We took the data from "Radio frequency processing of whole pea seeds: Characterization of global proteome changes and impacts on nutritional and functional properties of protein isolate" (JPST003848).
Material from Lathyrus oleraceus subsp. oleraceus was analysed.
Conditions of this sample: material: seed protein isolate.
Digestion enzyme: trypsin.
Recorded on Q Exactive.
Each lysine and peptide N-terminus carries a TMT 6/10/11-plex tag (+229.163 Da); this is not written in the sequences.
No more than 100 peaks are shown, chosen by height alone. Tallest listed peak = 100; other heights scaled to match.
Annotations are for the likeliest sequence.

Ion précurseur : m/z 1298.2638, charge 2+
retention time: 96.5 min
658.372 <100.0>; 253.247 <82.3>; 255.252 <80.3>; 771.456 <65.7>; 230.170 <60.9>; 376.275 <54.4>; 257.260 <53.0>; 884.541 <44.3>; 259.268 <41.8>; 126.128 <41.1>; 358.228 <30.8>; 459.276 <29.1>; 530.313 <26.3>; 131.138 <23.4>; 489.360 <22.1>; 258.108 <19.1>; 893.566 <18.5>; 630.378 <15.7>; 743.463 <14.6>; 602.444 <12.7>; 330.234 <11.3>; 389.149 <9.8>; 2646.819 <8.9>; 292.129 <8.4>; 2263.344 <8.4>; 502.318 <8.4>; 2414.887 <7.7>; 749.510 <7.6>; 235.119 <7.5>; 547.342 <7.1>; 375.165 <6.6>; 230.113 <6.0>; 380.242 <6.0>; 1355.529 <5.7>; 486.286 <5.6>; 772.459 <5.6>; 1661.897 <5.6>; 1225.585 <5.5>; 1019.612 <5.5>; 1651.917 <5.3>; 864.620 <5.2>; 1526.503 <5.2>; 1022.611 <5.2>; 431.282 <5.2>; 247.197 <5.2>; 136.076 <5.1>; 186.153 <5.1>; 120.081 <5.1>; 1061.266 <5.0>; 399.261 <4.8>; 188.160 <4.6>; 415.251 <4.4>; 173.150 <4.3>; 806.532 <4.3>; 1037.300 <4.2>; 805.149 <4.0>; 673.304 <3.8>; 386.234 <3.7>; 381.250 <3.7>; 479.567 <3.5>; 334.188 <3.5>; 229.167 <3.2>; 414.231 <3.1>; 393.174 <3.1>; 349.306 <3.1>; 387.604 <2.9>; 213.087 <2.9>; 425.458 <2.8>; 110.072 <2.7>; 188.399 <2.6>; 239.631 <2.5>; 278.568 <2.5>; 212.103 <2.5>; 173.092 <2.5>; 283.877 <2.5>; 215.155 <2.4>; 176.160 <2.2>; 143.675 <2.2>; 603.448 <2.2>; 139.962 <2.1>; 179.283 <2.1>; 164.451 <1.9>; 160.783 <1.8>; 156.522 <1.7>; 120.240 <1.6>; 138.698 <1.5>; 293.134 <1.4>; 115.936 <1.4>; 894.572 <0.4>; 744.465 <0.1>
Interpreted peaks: 376.275 y1, 489.360 y2, 602.444 y3, 749.510 y4, 806.532 y5, 893.566 y6, 1022.611 y7, 358.228 b1, 459.276 b2, 530.313 b3, 658.372 b4, 771.456 b5, 884.541 b6, 330.234 a1, 431.282 a2, 502.318 a3, 630.378 a4, 743.463 a5, 173.092 internal-TA, 212.103 internal-QT-H2O, 230.113 internal-QT, 292.129 internal-YQ, 375.165 internal-YQT-H2O, 393.174 internal-YQT, 399.261 internal-TALL, 414.231 internal-TAQL, 120.081 immonium F, 136.076 immonium Y, 230.170 tag ion, 126.128 reporter, 131.138 reporter, 293.134 internal-YQ iso1, 603.448 y3 iso1, 744.465 a5 iso1, 772.459 b5 iso1, 894.572 y6 iso1
Plausible peptides:
* QTAQLIYQTALLESGFLLK (confidence 0.99)
Modifications: only the fixed ones; Chemical formula: C115[13C]8H201N25[15N]2O33; Calculated monoisotopic mass: 2594.5089 Da; Error: +1.6 ppm; Bond coverage: 13 of 18; Source protein: Endoplasmin homolog (KIW84_060072, A0A9D4VYL1); Residues: 737-755; Neutral mass: 2594.513 Da